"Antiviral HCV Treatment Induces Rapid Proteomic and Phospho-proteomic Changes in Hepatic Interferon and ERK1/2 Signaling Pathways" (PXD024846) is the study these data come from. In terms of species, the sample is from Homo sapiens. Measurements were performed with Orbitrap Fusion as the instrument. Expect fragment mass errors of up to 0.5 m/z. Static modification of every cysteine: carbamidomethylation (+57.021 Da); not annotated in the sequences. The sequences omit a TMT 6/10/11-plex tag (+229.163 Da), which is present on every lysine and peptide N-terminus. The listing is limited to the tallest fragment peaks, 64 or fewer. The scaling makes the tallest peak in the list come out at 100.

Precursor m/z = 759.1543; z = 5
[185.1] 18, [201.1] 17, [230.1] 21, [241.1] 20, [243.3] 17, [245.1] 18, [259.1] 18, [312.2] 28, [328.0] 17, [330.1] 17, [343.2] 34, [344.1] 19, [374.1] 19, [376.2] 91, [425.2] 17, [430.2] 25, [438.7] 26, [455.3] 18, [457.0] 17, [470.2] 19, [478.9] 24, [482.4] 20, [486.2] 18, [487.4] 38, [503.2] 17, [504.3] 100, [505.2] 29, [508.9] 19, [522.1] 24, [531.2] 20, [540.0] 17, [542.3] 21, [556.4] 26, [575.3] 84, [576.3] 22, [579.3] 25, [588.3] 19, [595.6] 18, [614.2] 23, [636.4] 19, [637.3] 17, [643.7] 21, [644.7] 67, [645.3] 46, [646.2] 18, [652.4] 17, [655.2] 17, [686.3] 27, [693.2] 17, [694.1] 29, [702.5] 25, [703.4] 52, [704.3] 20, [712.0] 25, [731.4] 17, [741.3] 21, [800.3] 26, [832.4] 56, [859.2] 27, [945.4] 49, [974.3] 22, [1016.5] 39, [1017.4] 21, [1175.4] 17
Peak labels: none
Top candidate: unknown